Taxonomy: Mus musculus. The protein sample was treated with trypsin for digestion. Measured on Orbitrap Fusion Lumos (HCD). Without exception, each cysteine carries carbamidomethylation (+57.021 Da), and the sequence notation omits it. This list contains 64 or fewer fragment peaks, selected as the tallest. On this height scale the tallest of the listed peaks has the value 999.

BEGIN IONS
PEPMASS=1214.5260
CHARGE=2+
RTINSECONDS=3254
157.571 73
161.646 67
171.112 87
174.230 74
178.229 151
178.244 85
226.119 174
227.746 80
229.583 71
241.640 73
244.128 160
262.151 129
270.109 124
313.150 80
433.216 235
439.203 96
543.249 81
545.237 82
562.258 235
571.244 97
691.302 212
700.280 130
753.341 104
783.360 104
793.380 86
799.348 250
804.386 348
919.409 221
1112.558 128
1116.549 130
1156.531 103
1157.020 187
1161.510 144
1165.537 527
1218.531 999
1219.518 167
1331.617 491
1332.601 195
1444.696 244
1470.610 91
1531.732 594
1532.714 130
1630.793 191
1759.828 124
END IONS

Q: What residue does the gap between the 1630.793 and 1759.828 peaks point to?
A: They sit 129.035 apart, and that matches glutamate (E) (residue mass 129.043).

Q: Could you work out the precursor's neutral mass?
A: Neutral mass = 2 × (m/z − 1.00728) = 2427.037 Da.

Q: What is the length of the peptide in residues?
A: 21 residues in total.

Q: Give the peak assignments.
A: [(262.151, "y2 +SR"), (433.216, "y4 +GN"), (562.258, "y5 +E"), (691.302, "y6 +E"), (804.386, "y7 +I"), (919.409, "y8 +D"), (1161.510, "y10 +NQ"), (1218.531, "y11 +G"), (1331.617, "y12 +L"), (1444.696, "y13 +L"), (1531.732, "y14 +S"), (1630.793, "y15 +V"), (1759.828, "y16 +E"), (244.128, "b2 +KD"), (545.237, "y5-NH3"), (226.119, "b2-H2O"), (313.150, "b3-H3PO4"), (571.244, "b5-H3PO4"), (700.280, "b6-H3PO4"), (799.348, "b7-H3PO4"), (1112.558, "b10-H3PO4"), (1165.537, "precursor-H3PO4++"), (171.112, "int. LG")]

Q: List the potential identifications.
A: KDS[Phospho]EEEVSLLGNQDIEEGNSR, probability 0.99

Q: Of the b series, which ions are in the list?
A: b2.